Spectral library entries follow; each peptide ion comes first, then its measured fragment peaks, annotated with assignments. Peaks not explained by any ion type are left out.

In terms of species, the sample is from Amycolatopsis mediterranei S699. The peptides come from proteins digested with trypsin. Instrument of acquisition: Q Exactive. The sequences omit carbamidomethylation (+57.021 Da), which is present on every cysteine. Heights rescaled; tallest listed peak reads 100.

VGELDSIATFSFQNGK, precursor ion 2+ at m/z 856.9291
120.081 9 imm. F
129.102 8 a2
157.097 23 b2
187.072 11 int GE
201.123 13 int SI
229.118 12 int LD
243.134 7 int EL
258.146 11 a3
286.139 63 b3
300.156 10 int GEL
316.151 8 int LDS
318.178 21 y3
371.225 9 a4
399.224 9 b4
446.234 21 y4
583.271 13 b6-H2O
593.302 11 y5
680.337 41 y6
827.401 37 y7
928.453 49 y8
999.486 100 y9
1112.571 12 y10
1199.588 24 y11
1314.624 28 y12
P(correct): 99%

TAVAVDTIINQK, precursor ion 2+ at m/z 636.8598
101.071 10 imm. Q
129.102 20 y1-H2O
145.097 50 a2
147.112 7 y1
173.092 100 b2
254.150 8 b3-H2O
270.180 13 int VAV
272.160 54 b3
325.186 18 b4-H2O
343.197 43 b4
372.188 12 y3-NH3
389.213 33 y3
485.270 7 y4-NH3
502.299 28 y4
615.383 12 y5
716.429 22 y6
831.457 52 y7
930.524 42 y8
1001.561 55 y9
1100.622 15 y10
P(correct): 99%

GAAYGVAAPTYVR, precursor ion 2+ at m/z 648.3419
101.071 4 a2
129.066 14 b2
136.075 41 imm. Y
175.118 21 y1
200.102 34 b3
292.131 4 int AYG
420.185 4 b5
618.321 5 y5-NH3
635.352 43 y5
706.387 48 y6
777.424 100 y7
876.489 27 y8
933.513 80 y9
1096.564 17 y10
P(correct): 99%

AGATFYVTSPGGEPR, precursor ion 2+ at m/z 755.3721
136.076 6 imm. Y
200.103 9 b3
230.111 8 int GAT
272.172 25 y2
283.141 11 b4-H2O
301.151 7 b4
430.206 13 b5-H2O
612.306 50 y6
699.342 34 y7
800.388 100 y8
899.458 69 y9
1062.529 78 y10
1209.577 11 y11
P(correct): 99%